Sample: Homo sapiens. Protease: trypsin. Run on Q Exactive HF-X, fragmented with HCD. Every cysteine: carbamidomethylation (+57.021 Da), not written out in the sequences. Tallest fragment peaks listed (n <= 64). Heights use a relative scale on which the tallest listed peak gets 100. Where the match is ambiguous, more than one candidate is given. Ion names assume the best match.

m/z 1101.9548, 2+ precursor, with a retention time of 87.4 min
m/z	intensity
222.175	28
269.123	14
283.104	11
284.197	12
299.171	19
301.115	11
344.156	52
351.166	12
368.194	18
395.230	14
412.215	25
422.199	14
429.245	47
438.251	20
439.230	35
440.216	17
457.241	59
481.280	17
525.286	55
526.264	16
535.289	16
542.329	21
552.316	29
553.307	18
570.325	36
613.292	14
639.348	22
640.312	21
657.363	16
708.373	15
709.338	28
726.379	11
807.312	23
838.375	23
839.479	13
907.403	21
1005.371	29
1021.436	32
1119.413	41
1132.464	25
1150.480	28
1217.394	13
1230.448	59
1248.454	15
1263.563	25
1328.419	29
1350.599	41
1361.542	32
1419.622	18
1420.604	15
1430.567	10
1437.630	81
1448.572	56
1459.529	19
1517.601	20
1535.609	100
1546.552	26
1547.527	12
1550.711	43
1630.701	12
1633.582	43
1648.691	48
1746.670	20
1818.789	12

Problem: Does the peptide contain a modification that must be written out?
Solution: Yes, it has phosphorylation on S12, phosphorylation on S14 and a SILAC label on K20.

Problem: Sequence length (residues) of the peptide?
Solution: 20 residues in total.

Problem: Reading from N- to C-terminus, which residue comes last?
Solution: Lysine, i.e. K.

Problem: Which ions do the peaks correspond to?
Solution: 1535.609 [y14-H3PO4], 457.241 [b5], 1448.572 [y13-H3PO4], 525.286 [y5], 344.156 [b4], 1648.691 [y15-H3PO4], 429.245 [a5], 1633.582 [y14], 1119.413 [y10-H3PO4], 570.325 [b6], 439.230 [b5-H2O], 1361.542 [y12-H3PO4], 1328.419 [y11-H2O], 552.316 [b6-H2O], 1005.371 [y9-H3PO4], 709.338 [y7-H3PO4], 222.175 [y2], 1546.552 [y13], 838.375 [y8-H3PO4], 807.312 [y7], 639.348 [b7-H2O], 542.329 [a6], 640.312 [y6], 1746.670 [y15], 438.251 [y4], 299.171 [QGL internal], 1459.529 [y12], 553.307 [b6-NH3], 440.216 [b5-NH3], 657.363 [b7], 1248.454 [y11-H3PO4], 269.123 [b3-H2O], 1217.394 [y10], 284.197 [GLL internal], 1818.789 [y17-H3PO4], 726.379 [b8-H2O]

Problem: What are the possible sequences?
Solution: ASQGLLSSIENS(+79.97)ES(+79.97)DSSEAK(+4.03) (firm, 98%)

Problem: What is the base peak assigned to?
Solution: The peak at m/z 1535.609 comes from y14-H3PO4, that is, the last 14 residues (SSIENSESDSSEAK), charge 1+ after loss of phosphoric acid.

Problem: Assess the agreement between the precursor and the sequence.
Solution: Theory gives m/z 1101.9531; the error is then +1.6 ppm.

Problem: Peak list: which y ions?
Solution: y2, y4, y5, y6, y7, y10, y12, y13, y14 and y15.

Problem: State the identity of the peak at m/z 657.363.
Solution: Assignment for m/z 657.363: b7, i.e. the first 7 residues (ASQGLLS), charge 1+.